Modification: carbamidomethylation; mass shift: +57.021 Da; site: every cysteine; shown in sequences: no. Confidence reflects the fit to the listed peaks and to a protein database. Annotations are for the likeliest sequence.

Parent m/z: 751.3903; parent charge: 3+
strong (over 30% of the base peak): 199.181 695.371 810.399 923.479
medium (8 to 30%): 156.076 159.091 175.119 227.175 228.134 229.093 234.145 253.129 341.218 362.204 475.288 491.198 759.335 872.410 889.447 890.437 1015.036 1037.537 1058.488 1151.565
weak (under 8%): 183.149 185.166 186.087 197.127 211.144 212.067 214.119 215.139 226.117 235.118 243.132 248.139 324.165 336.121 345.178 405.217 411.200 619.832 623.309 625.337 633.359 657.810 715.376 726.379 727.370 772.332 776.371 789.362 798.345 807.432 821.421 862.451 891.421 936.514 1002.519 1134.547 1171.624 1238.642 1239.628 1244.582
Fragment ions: int NA at 186.087, a2 at 199.181, int VN at 214.119, b2 at 227.175, int IN at 228.134, int NN at 229.093, y2 at 234.145, int DGY at 336.121, b3 at 341.218, y3-NH3 at 345.178, y3 at 362.204, y4 at 475.288, y6 at 695.371, b7 at 726.379, y7 at 810.399, b8-NH3 at 872.410, b8 at 889.447, y8 at 923.479, b9 at 1002.519, y9 at 1037.537, y10-NH3 at 1134.547, y10 at 1151.565
Candidates:
1) IINAGEQYLVNNIDGYLQSK (0.99)
PTMs: none
Calculated monoisotopic mass: 2251.1485 Da
Share of listed intensity explained: 61%
Bond coverage: 13 of 19
Organism: Nematostella vectensis
Order taken from the database: A4-Q7, G15-Y16, S19-K20

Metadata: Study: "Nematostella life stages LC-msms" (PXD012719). The sample was obtained from Nematostella vectensis. Proteins were cut into peptides with trypsin. MS/MS acquired on Q Exactive. Processing: isotope clusters collapsed and converted to charge 1; other peaks left as measured.